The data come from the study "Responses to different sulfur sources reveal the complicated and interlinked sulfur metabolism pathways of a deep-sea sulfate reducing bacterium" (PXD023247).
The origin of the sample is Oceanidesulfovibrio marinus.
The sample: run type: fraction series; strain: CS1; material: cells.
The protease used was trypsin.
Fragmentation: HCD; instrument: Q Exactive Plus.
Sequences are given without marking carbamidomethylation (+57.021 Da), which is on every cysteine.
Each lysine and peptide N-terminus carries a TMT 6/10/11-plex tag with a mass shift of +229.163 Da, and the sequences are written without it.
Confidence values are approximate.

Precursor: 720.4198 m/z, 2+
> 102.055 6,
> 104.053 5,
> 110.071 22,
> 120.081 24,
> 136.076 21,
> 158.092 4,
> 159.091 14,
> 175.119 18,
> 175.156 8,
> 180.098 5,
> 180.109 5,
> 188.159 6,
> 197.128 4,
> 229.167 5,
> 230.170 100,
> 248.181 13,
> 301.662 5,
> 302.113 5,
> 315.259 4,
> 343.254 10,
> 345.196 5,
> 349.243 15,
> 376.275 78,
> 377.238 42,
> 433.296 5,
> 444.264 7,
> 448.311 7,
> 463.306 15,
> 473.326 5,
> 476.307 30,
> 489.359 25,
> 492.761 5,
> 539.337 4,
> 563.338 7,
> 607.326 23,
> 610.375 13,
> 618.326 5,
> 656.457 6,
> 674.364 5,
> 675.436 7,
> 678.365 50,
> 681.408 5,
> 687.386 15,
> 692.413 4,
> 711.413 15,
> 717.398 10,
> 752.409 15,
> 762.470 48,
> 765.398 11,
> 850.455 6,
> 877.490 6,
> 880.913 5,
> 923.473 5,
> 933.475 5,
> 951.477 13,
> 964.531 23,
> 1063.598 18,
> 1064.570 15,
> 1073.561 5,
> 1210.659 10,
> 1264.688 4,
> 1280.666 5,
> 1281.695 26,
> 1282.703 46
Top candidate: FVSDSWLK
Confidence: 0.99
Other candidates: n/a
Molecular formula: C63[13C]8H108N12[15N]2O17
Intensity explained: 56%
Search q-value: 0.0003
Precursor neutral mass: 1438.825 Da
Peptide ends: one end was not made by the enzyme
Residues the ladder does not order: none
Identified fragments: 376.275 (y(1)) | 489.359 (y(2)) | 675.436 (y(3)) | 762.470 (y(4)) | 877.490 (y(5)) | 964.531 (y(6)) | 1063.598 (y(7)) | 377.238 (b(1)) | 476.307 (b(2)) | 563.338 (b(3)) | 678.365 (b(4)) | 765.398 (b(5)) | 951.477 (b(6)) | 349.243 (a(1)) | 448.311 (a(2)) | 711.413 (precursor-H2O++) | 120.081 (imm F) | 159.091 (imm W) | 230.170 (whole tag)